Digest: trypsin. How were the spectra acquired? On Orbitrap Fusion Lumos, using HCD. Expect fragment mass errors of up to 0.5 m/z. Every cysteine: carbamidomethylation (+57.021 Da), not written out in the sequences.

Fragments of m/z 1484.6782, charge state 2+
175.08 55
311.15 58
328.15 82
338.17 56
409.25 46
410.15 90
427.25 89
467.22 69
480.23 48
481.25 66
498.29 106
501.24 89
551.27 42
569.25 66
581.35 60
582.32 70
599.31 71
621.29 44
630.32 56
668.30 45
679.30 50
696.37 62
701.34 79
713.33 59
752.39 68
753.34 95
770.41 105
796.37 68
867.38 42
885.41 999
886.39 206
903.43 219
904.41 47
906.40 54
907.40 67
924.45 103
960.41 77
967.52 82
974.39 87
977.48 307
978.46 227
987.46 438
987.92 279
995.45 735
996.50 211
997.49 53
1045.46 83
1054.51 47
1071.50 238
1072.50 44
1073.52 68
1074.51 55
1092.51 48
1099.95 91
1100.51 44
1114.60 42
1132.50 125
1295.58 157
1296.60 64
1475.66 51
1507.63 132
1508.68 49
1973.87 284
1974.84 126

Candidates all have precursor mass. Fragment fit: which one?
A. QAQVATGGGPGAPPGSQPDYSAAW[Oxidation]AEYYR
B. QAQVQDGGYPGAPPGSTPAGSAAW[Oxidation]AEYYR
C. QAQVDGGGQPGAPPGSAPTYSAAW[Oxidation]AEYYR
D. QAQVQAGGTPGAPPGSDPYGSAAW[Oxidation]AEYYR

Option: A; peptide: QAQVATGGGPGAPPGSQPDYSAAW[Oxidation]AEYYR.

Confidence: 90%
Fragment annotation:
| m/z | ion |
|---|---|
| 175.08 | y1 |
| 311.15 | b3-NH3 |
| 328.15 | b3 |
| 338.17 | y2 |
| 409.25 | b4-H2O |
| 410.15 | b4-NH3 |
| 427.25 | b4 |
| 480.23 | b5-H2O |
| 481.25 | b5-NH3 |
| 498.29 | b5 |
| 501.24 | y3 |
| 581.35 | b6-H2O |
| 582.32 | b6-NH3 |
| 599.31 | b6 |
| 630.32 | y4 |
| 696.37 | b8-NH3 |
| 701.34 | y5 |
| 713.33 | b8 |
| 752.39 | b9-H2O |
| 753.34 | b9-NH3 |
| 770.41 | b9 |
| 867.38 | b10 |
| 885.41 | y6-H2O |
| 903.43 | y6 |
| 904.41 | y6+i |
| 906.40 | b11-H2O |
| 907.40 | b11-NH3 |
| 924.45 | b11 |
| 967.52 | a12 |
| 974.39 | y7 |
| 977.48 | b12-H2O |
| 987.46 | y17^2 |
| 995.45 | b12 |
| 996.50 | b12+i |
| 1045.46 | y8 |
| 1092.51 | b13 |
| 1099.95 | y20^2 |
| 1114.60 | y9-H2O |
| 1132.50 | y9 |
| 1295.58 | y10 |
| 1296.60 | y10+i |
| 1475.66 | parent-H2O^2 |
| 1507.63 | y12 |
| 1508.68 | y12+i |
| 1973.87 | y17 |
| 1974.84 | y17+i |